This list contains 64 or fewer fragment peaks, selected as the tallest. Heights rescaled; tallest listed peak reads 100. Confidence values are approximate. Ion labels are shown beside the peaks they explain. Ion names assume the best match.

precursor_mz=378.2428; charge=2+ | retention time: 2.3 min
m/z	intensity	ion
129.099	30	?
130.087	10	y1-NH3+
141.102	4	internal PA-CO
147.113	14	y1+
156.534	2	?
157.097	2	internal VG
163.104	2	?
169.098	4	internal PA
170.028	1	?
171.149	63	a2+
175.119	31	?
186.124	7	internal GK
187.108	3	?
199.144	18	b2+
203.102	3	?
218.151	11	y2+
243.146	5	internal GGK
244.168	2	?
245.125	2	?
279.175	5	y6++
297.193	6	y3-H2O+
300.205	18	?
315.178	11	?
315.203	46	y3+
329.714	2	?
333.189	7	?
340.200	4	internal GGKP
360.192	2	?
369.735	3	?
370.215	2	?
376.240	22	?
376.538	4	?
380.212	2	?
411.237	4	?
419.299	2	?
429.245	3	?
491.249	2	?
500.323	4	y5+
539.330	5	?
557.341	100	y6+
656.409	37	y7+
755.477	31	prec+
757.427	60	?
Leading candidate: VVGGKPAK (99%)
Modifications: none
Neutral mass: 754.471 Da
Stretches of unproven order: G4-K5

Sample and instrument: Peptides were produced with trypsin as the protease. The spectra were recorded on Q Exactive.